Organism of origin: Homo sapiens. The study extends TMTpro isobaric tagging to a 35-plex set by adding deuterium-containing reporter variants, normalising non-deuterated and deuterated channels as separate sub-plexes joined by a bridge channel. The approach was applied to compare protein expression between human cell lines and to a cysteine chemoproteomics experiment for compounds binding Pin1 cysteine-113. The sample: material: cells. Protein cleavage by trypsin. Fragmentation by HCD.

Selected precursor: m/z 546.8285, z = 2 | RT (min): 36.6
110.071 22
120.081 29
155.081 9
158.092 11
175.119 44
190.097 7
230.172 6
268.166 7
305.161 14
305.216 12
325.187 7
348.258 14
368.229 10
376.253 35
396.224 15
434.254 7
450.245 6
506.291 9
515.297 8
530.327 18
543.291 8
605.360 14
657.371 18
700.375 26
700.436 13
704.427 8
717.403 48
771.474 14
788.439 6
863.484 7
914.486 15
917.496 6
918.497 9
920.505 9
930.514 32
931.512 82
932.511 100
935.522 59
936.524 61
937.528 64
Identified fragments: 175.12 = y1, 450.25 = y4, 717.40 = y7, 376.25 = b1, 530.33 = b3, 700.44 = b5, 771.47 = b6, 158.09 = y1-NH3, 305.16 = y2-NH3, 700.38 = y7-NH3, 348.26 = a1, 268.17 = int. PGL, 325.19 = int. PGLG, 396.22 = int. PGLGA, 543.29 = int. PGLGAF, 120.08 = imm. F, 305.22 = cleaved tag
Possible sequences:
1) (+304.21)-APGLGAFR 99%
Mods: a TMTpro tag on the N-terminus; Formula: C44[13C]7H82N12[15N]2O12; Calculated monoisotopic mass: 1091.6412 Da; Precursor mass error: +1.1 ppm; Intensity explained: 36%; Source protein: DNA-dependent protein kinase catalytic subunit (PRKDC, P78527); Residues: 3622-3629; Protein's organism: Homo sapiens; Observed mass: 1091.642 Da